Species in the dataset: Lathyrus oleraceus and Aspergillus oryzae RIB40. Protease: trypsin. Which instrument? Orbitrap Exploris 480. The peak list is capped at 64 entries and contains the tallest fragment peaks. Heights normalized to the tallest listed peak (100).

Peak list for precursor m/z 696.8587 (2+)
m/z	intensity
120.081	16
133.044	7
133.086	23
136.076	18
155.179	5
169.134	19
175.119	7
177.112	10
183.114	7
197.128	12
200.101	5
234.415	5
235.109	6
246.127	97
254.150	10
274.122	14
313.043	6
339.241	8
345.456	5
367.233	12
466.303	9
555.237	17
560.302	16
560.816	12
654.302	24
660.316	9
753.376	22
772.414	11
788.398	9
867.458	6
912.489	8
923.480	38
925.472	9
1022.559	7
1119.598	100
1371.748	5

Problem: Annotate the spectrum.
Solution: {"y1": 175.119, "y4": 555.237, "y5": 654.302, "y6": 753.376, "y8": 923.480, "y10": 1119.598, "y10++": 560.302, "b2": 274.122, "a1": 133.044, "a2": 246.127, "PV-CO internal": 169.134, "PV internal": 197.128, "PVG internal": 254.150, "IPVG internal": 367.233, "PVGLV internal": 466.303, "Y immonium": 136.076}

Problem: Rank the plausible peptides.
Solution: {"C(cam)IPVGLVVGYC(cam)R": "99%"}

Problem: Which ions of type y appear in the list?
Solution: y1, y4, y5, y6, y8 and y10.